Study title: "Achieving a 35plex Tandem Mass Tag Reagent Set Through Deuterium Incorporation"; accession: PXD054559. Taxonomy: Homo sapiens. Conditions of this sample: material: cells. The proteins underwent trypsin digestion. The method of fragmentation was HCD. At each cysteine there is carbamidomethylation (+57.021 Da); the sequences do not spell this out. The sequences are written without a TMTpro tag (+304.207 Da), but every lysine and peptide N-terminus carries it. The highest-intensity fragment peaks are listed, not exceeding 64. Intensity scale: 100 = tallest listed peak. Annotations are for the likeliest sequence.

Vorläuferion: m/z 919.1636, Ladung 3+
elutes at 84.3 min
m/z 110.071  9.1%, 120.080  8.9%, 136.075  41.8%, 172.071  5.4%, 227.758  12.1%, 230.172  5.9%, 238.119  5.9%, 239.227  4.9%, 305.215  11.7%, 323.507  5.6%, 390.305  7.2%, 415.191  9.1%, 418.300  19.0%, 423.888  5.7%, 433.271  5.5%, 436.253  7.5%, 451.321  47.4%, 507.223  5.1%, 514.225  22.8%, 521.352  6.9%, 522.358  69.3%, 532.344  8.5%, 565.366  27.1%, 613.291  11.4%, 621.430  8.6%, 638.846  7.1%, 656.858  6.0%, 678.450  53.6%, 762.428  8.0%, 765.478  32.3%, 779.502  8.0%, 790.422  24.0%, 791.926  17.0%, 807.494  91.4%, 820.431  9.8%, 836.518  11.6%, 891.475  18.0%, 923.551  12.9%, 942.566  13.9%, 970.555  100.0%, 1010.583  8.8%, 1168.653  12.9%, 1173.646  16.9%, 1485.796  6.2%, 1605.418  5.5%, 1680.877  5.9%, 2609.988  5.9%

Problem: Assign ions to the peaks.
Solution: y1 +K 451.321, y2 +A 522.358, y3 +V 621.430, y5 +SG 765.478, y6 +A 836.518, y7 +S 923.551, y8 +S 1010.583, y9 +Y 1173.646, b1 +L 418.300, b2 +F 565.366, b3 +I 678.450, b4 +E 807.494, b5 +Y 970.555, b7 +PT 1168.653, a1 390.305, a4 779.502, a5 942.566, internal GN 172.071, internal PTGSGN 514.225, Imm-F 120.080, Imm-Y 136.075, tag ion 305.215

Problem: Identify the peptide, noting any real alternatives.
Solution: LFIEYPTGSGNVYSSASGVAK (confidence 0.99)

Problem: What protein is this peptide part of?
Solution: Probable E3 ubiquitin-protein ligase IRF2BPL (IRF2BPL, Q9H1B7), residues 419 to 439.

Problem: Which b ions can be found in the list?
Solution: b1, b2, b3, b4, b5 and b7.

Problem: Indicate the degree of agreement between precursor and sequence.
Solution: Expected m/z 919.1648; deviation -1.3 ppm.

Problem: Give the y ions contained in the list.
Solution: y1, y2, y3, y5, y6, y7, y8 and y9.